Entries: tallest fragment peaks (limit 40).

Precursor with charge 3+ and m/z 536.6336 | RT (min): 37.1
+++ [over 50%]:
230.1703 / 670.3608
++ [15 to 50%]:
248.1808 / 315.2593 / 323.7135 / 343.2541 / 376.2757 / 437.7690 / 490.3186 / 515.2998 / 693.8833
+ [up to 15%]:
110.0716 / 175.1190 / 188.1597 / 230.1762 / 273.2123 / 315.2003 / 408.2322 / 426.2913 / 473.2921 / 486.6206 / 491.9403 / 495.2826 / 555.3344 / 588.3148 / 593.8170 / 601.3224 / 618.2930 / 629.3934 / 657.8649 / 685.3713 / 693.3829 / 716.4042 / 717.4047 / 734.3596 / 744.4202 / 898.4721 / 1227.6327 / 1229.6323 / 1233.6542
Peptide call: [+229.1629]-LM[+15.9949]EDLDRNK[+229.1629]
Match confidence: 0.99
Theoretical neutral mass: 1606.8754 Da
Error: +2.2 ppm
Bonds covered: 6 of 8
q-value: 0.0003
Species: Homo sapiens
Neutral mass: 1606.879 Da
Order not shown by the fragments: M2-E3, L5-D6
Matched peaks:
- 376.2757: y1
- 490.3186: y2
- 323.7135: y3^2+
- 437.7690: y5^2+
- 495.2826: y6^2+
- 343.2541: b1
- 734.3596: b4
- 473.2921: y2-NH3
- 629.3934: y3-NH3
- 315.2003: y3-NH3^2+
- 744.4202: y4-NH3
- 426.2913: b2-CH4SO
- 555.3344: b3-CH4SO
- 601.3224: b3-H2O
- 670.3608: b4-CH4SO
- 898.4721: b6-CH4SO
- 315.2593: a1
- 515.2998: prec-CH4SO^3+
- 230.1703: tag ion

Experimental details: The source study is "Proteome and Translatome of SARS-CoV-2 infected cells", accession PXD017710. The sample analysed here came from Homo sapiens. Recorded for this sample: run type: fraction series; material: cells; fraction: 4. The digesting enzyme was trypsin. Instrument: Q Exactive HF (fragmentation by HCD).